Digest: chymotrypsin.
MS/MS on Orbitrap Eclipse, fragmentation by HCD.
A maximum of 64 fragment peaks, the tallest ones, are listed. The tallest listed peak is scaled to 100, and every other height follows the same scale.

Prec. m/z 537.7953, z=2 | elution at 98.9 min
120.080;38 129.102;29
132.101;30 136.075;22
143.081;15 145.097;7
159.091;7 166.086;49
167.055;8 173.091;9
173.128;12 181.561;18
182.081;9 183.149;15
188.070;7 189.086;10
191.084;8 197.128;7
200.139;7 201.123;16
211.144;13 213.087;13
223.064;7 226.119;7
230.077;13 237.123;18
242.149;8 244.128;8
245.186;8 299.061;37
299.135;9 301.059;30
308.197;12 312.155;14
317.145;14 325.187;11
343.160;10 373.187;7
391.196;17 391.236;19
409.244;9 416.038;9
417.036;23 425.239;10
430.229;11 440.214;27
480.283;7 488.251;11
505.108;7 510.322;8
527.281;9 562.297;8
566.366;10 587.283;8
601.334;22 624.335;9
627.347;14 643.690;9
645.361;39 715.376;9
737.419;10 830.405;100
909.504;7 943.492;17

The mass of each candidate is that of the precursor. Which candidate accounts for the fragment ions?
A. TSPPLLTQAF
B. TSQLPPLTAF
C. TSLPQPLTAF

Option B.

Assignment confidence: 0.99
Assigned peaks: 120.080 imm(F), 166.086 y(1), 189.086 b(2), 237.123 y(2), 299.135 b(3)-H2O, 308.197 internal LPP, 317.145 b(3), 409.244 internal PPLT, 430.229 b(4), 480.283 internal PPLTA, 527.281 b(5), 624.335 b(6), 627.347 y(6)-H2O, 645.361 y(6), 737.419 b(7), 909.504 b(9)
Probably co-isolated: KDFPLNDLL (2+), giving 132.101 y(1), 244.128 b(2), 245.186 y(2), 391.196 b(3), 488.251 b(4), 601.334 b(5), 715.376 b(6), 830.405 b(7), 943.492 b(8)